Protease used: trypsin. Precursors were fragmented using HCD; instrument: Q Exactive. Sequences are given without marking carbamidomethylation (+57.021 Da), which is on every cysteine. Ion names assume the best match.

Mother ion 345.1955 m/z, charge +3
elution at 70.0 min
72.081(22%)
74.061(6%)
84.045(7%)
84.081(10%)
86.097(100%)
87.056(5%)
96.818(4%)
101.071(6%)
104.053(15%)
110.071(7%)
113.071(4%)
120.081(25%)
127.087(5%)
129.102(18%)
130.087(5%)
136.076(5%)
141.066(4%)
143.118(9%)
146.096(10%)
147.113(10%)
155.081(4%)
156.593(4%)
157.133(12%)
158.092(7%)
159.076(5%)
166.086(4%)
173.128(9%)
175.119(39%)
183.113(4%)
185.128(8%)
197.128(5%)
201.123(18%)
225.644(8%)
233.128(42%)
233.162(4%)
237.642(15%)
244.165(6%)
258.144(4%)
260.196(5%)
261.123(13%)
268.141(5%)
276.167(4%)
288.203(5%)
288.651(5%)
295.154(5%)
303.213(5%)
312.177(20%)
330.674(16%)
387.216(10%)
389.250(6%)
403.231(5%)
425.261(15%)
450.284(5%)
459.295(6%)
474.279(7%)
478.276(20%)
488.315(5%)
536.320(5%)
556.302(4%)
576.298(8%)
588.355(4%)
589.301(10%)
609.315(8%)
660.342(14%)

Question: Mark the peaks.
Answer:
y1: 175.119
y2: 312.177
y2++: 156.593
y3: 425.261
y4: 556.302
b2: 268.141
b4: 478.276
b5: 609.315
y1-NH3: 158.092
y2-NH3: 295.154
a1: 84.045
a4: 450.284
imm(L/I): 86.097
imm(Q): 101.071
imm(M): 104.053
imm(H): 110.071

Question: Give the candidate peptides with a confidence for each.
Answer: [Gln->pyro-Glu]-QRPIMIHR
ID confidence: high

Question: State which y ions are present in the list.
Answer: y1, y2, y3 and y4.